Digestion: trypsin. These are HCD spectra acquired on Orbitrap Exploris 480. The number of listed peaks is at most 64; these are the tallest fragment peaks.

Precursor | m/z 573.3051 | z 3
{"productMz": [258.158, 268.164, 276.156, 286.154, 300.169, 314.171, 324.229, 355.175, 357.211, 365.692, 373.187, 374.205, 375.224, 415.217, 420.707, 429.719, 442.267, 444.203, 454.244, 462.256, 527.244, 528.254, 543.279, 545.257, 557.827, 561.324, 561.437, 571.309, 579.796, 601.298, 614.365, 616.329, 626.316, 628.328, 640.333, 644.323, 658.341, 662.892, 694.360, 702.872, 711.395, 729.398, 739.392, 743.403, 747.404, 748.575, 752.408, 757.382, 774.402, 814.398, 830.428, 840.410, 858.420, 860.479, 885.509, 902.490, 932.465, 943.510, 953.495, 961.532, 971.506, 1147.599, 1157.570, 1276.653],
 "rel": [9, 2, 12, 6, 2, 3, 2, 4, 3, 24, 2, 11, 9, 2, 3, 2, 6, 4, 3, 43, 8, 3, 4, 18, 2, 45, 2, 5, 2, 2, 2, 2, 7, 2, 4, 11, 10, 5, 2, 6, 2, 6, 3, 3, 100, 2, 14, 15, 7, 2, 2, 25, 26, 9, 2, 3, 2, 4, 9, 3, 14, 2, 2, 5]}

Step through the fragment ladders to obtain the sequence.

The precursor sits at m/z 573.3051 with charge 3+, so the neutral mass is 1716.893 Da.

y ions read from the C-terminal end; the starting point is water plus a proton (19.018):
y2 276.156: +257.138 = a gap, perhaps E + K, or R + T
y3 375.224: +99.068 = V
y4 462.256: +87.032 = S
y5 561.324: +99.068 = V
y6 747.404: +186.080 = W
y7 860.479: +113.075 = L/I
y8 961.532: +101.053 = T
y ion 1147.599: +186.067 = a gap, perhaps W, or A + D, or E + G
y ion 1276.653: +129.054 = E
MH+ exceeds the last y ion by 441.25, corresponding to an unread stretch

b ladder as read from the N-terminus, with a proton (1.007) as the base:
b ion 314.171: +313.164 = an unread stretch
b ion 442.267: +128.096 = K
b ion 571.309: +129.042 = E
b ion 628.328: +57.019 = G
b ion 757.382: +129.054 = E
b ion 858.420: +101.038 = T
b ion 971.506: +113.086 = L/I

Combined: <313.164>KEGETLWVSV<257.138>. These steps give only the mass of each gap. Leu and Ile weigh the same, so both are written L.

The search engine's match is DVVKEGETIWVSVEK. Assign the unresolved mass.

DVV accounts for the 313.164 gap (calc. 313.164).
EK accounts for the 257.138 gap (calc. 257.138).
Its calculated mass is 1716.893 Da, and the precursor gives 1716.893.

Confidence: 0.99
Interpreted peaks:
y2: 276.156
y3: 375.224
y4: 462.256
y5: 561.324
y6: 747.404
y6(2+): 374.205
y7: 860.479
y8: 961.532
y10: 1147.599
y11: 1276.653
y12(2+): 702.872
y13(2+): 752.408
b3: 314.171
b4: 442.267
b5: 571.309
b5(2+): 286.154
b6: 628.328
b7: 757.382
b8: 858.420
b8(2+): 429.719
b9: 971.506
y3-H2O: 357.211
y6-H2O: 729.398
y6-NH3(2+): 365.692
y12-NH3(2+): 694.360
y13-H2O(2+): 743.403
b8-H2O: 840.410
b8-H2O(2+): 420.707
b9-H2O: 953.495
a8: 830.428
a9: 943.510
int IW: 300.169
int WVS-H2O: 355.175
int WVS: 373.187
int VSVE: 415.217